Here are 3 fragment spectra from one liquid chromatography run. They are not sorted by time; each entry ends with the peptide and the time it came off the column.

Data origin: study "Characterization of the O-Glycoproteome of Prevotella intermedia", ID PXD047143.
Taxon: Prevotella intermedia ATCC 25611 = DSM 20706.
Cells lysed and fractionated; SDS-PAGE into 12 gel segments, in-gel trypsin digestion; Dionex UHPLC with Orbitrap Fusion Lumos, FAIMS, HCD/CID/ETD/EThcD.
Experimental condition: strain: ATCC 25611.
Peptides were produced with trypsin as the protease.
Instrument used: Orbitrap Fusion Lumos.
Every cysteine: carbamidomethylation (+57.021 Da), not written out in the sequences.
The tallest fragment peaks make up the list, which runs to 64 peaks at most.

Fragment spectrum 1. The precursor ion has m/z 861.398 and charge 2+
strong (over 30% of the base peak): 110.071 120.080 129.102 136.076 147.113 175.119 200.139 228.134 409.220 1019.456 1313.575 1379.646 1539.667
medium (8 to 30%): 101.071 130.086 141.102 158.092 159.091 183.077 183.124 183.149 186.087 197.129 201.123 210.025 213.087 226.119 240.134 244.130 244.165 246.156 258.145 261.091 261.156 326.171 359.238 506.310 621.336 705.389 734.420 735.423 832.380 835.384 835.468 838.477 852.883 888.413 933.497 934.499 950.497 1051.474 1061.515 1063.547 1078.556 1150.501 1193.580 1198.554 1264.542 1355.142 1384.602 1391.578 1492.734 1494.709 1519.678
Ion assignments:
101.071 Q immonium
120.080 F immonium
136.076 Y immonium
158.092 y1-NH3
175.119 y1
183.124 b1
409.220 y3
852.883 prec-NH3^2+
888.413 b7
1019.456 y8
1051.474 b8
1150.501 y9
1198.554 b9
1264.542 y10
1313.575 b10
1384.602 b11
1539.667 y12
Leading candidate: [Delta:H(2)C(2)]-RFQNMANYFDAYR
Reliability: 85%
Could also be: other (15%)
Eluted at 45.3 min

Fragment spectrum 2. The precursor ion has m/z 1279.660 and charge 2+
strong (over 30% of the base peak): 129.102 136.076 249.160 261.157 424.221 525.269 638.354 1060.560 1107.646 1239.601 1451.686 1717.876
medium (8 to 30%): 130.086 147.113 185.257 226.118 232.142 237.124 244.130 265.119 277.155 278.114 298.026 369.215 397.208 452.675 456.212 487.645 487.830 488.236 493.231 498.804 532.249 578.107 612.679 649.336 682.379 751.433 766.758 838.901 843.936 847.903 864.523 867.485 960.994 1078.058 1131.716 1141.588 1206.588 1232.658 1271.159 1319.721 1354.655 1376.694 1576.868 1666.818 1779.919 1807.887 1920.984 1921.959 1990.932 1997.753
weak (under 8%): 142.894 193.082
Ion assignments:
129.102 y1-H2O
130.086 y1-NH3
136.076 Y immonium
147.113 y1
237.124 TY-CO internal
244.130 y2-NH3
249.160 a2
261.157 y2
265.119 TY internal
277.155 b2
278.114 YN internal
424.221 y3
456.212 PN[Deamidated]GSV internal
525.269 y4
638.354 y5
751.433 y6
838.901 b15-H2O^2+
847.903 b15^2+
864.523 y7
960.994 b17^2+
1107.646 y10
1141.588 y20^2+
1239.601 b10
1271.159 prec-NH3^2+
1319.721 y12
1451.686 b12
1576.868 y14
1807.887 b16
1920.984 b17
Leading candidate: YLENGYEITRPN[Deamidated]GSVLLLTYNK
Reliability: 98%
Eluted at 45.9 min

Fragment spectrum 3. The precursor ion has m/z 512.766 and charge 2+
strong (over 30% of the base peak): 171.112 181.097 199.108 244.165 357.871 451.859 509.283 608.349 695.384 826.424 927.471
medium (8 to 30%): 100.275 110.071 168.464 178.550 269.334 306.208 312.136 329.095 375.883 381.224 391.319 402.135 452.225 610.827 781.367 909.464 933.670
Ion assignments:
110.071 H immonium
171.112 a2
181.097 b2-H2O
199.108 b2
244.165 y2
312.136 b3-H2O
381.224 y3
509.283 y5
608.349 y6
695.384 y7
781.367 b8
826.424 y8
909.464 y9-H2O
927.471 y9
Leading candidate: PTMSVGAHPK
Reliability: 99%
Eluted at 19.3 min